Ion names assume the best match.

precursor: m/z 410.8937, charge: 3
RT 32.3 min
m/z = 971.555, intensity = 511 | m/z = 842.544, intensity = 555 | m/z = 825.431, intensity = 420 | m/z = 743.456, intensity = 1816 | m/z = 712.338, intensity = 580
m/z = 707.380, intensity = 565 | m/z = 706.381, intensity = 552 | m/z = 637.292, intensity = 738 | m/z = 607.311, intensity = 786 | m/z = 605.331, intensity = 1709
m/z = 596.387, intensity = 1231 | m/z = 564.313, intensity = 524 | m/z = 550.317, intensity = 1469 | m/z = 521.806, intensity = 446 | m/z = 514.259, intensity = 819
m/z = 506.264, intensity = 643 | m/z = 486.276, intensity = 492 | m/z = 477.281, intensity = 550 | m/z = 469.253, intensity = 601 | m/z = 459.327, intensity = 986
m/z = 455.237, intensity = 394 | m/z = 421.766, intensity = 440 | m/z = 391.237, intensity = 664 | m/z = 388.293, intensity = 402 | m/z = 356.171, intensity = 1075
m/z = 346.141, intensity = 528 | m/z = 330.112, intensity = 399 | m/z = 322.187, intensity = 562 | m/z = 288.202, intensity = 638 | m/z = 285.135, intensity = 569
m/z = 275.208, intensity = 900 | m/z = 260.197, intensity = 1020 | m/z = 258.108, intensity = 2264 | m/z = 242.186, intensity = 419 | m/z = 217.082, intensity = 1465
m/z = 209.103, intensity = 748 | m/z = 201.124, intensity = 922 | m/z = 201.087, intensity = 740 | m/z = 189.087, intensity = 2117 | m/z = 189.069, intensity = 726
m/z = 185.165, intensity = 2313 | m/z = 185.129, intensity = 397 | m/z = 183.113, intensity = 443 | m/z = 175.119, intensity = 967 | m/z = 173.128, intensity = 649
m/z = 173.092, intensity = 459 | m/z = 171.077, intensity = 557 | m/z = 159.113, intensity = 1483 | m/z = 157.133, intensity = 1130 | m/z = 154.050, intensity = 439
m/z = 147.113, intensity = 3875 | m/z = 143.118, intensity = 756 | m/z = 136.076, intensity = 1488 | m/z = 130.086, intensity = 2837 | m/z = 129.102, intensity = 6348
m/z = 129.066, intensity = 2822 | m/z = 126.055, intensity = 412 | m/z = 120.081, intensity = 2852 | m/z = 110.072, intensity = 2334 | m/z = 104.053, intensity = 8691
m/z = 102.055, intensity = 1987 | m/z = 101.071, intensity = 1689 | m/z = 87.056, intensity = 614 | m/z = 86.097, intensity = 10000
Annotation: 147.113 y1, 275.208 y2, 388.293 y3, 459.327 y4, 596.387 y5, 743.456 y6, 421.766 y7^2, 521.806 y9^2, 550.317 y10^2, 189.069 b2, 129.102 y1-H2O, 130.086 y1-NH3, 477.281 y8-H2O^2, 101.071 int GA-CO, 129.066 int GA, 157.133 int AL-CO, 173.092 int AE-CO, 185.129 int AL, 201.087 int AE, 209.103 int HA, 242.186 int LK, 258.108 int GAE, 285.135 int FH, 322.187 int HAL, 356.171 int FHA, 455.237 int VFHA, 469.253 int FHAL, 86.097 imm(L/I), 102.055 imm(E), 104.053 imm(M), 110.072 imm(H), 120.081 imm(F)
Matches:
#1 MGAEVFHALKK (confidence 99%)
Modified residues: none
Error: +0.2 ppm
Share of listed intensity explained: 70%
Cleavages seen: 9 of 10
Observed mass: 1229.659 Da
Residues whose order the peaks leave open: A3-E4

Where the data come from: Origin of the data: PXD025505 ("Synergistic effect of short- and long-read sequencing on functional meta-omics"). Sample conditions: organism: human gut metagenome; material: feces; clinical group: healthy; extract: protein fraction from sequential DNA/RNA/protein extraction, in-gel tryptic digest. Proteolysis was carried out with trypsin. Instrument of acquisition: Q Exactive HF.